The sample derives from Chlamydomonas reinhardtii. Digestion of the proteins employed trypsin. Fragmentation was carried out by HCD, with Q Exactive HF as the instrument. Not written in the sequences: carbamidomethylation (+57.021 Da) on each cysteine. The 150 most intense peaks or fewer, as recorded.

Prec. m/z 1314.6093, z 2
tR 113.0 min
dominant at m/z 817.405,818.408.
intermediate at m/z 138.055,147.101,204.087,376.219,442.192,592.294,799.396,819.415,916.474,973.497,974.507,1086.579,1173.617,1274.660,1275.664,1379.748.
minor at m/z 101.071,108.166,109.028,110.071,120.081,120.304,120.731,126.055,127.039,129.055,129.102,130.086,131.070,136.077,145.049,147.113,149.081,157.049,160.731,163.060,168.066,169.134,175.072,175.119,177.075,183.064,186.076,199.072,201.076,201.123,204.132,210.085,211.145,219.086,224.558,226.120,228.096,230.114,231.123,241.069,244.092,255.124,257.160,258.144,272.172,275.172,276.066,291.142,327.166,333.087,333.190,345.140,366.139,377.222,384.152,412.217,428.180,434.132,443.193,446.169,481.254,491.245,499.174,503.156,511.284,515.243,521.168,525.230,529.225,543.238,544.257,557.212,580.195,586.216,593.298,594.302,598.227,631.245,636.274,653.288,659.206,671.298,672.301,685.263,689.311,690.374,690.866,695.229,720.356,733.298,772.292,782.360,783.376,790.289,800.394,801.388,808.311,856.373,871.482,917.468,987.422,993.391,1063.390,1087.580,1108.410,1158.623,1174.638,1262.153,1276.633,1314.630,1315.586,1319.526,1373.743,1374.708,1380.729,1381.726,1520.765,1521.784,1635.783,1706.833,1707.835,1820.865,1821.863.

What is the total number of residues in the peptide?
Its length is 25 residues.

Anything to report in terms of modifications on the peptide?
Negative.

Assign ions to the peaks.
* 147.113 = y_1 +K
* 275.172 = y_2 +Q
* 376.219 = y_3 +T
* 491.245 = y_4 +D
* 592.294 = y_5 +T
* 720.356 = y_6 +Q
* 817.405 = y_7 +P
* 916.474 = y_8 +V
* 973.497 = y_9 +G
* 1086.579 = y_10 +L
* 1173.617 = y_11 +S
* 1274.660 = y_12 +T
* 1373.743 = y_13 +V
* 1706.833 = y_16 +ADF
* 175.072 = b_2 +SS
* 580.195 = b_6
* 695.229 = b_7 +D
* 808.311 = b_8 +L
* 993.391 = b_10 +NA
* 1108.410 = b_11 +D
* 129.102 = y_1-H2O
* 130.086 = y_1-NH3
* 257.160 = y_2-H2O
* 258.144 = y_2-NH3
* 799.396 = y_7-H2O
* 244.092 = b_3-H2O
* 345.140 = b_4-H2O
* 201.123 = VT internal
* 226.120 = PQ internal
* 230.114 = QT internal
* 276.066 = CD internal
* 327.166 = PQT internal
* 333.087 = GCD internal
* 434.132 = TGCD internal
* 442.192 = PQTD internal
* 446.169 = GCDL internal
* 543.238 = PQTDT internal
* 671.298 = PQTDTQ internal
* 101.071 = Imm-Q
* 120.081 = Imm-F
* 377.222 = y_3 isotope
* 443.193 = PQTD internal isotope
* 593.298 = y_5 isotope
* 594.302 = y_5 2nd isotope
* 672.301 = PQTDTQ internal isotope
* 800.394 = y_7-H2O isotope
* 818.408 = y_7 isotope
* 819.415 = y_7 2nd isotope
* 974.507 = y_9 isotope
* 1087.580 = y_10 isotope
* 1275.664 = y_12 isotope
* 1707.835 = y_16 isotope

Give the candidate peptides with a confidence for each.
SSSTGCDLNADFVTSLGVPQTDTQK
Conf.: 99%